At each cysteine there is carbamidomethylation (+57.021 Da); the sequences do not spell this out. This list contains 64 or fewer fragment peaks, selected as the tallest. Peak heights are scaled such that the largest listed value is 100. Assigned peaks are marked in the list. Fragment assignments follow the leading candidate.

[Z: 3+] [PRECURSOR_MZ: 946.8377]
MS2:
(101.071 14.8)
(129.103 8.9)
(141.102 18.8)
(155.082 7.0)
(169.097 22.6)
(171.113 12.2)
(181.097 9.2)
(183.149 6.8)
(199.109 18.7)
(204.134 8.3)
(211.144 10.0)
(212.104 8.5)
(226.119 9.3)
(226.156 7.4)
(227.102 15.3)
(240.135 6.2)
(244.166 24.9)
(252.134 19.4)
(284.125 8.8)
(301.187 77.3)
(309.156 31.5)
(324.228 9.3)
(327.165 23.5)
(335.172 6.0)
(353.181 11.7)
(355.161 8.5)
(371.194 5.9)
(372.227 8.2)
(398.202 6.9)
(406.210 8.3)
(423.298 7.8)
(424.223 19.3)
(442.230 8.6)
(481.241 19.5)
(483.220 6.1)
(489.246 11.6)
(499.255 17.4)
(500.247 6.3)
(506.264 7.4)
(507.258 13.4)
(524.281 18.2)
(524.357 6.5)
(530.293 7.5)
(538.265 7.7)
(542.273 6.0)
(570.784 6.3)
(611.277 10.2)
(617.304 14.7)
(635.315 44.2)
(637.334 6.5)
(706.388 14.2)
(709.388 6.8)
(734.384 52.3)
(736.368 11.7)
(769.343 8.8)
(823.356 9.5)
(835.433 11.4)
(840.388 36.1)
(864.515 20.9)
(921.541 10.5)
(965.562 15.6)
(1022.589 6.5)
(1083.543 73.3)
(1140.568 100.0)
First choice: unassigned
Observed mass: 2837.491 Da

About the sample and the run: Origin (species): Cupriavidus necator H16. Promoter pull-down assays with crude protein extracts of a Ralstonia eutropha (Cupriavidus necator) H16-derived PHA copolymer-producing strain were used to find putative transcriptional regulators of the phasin gene phaP1 and the depolymerase genes phaZ3 and phaZ5. Extracts came from the growth phase (24 h, basal PHA) and the PHA-accumulation phase (72 h) on canola oil. Sample details: strain: Re2058/pCB113 (derived from H16); material: promoter pull-down eluate from crude protein extract; medium: mineral salts medium with canola oil and urea; treatment: promoter DNA pull-down. Cleaved with trypsin. The mass spectrometer was Q Exactive HF. Processing: isotope clusters collapsed and converted to charge 1; other peaks left as measured.